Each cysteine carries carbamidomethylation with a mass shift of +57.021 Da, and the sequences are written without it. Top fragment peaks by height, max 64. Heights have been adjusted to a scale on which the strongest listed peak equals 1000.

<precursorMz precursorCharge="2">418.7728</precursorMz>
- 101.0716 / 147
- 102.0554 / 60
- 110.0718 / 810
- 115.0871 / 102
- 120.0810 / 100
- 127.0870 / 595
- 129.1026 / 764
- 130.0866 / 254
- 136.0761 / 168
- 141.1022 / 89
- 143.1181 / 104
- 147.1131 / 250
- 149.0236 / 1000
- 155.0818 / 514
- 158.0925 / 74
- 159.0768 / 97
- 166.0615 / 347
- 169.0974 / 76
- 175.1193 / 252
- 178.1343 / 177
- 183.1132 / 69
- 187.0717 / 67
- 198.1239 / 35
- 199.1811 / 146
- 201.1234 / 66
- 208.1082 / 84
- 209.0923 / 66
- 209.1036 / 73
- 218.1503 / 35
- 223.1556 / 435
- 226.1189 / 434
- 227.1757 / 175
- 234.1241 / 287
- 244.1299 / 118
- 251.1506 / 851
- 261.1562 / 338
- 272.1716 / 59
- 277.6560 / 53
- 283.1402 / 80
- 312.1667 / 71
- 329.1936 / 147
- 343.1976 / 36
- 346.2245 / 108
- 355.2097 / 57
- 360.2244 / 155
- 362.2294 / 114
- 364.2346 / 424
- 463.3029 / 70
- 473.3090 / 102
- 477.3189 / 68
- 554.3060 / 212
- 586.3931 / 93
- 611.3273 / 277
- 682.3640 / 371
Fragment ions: y1+ +K (147.11) | y2+ +N (261.16) | y3+ +V (360.22) | y4+ +I (473.31) | y5+ +I (586.39) | y6++ +H (362.23) | b2+ +LH (251.15) | b3+ +I (364.23) | b4+ +I (477.32) | y1-H2O+ (129.10) | y1-NH3+ (130.09) | y2-NH3+ (244.13) | y3-NH3+ (343.20) | b3-H2O+ (346.22) | a2+ (223.16) | int HIIV (463.30) | imm H (110.07)
Call: LHIIVNK
ID confidence: 99%
Mods: none; Formula: C39H69N11O9; Theoretical neutral mass: 835.5280 Da; Error: +3.7 ppm; Bonds covered: 6 of 6; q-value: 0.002; Source protein: Collagen alpha-1(XIV) chain (COL14A1, A0A9L0RD15); Species: Equus caballus; Residues whose order the peaks leave open: none

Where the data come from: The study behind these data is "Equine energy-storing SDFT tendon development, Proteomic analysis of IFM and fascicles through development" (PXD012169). The specimen is from Equus caballus. Sample conditions: material: superficial digital flexor tendon fascicles; time: foetus (6-9 months gestation). The digestion used trypsin. Instrument for these spectra: Q Exactive.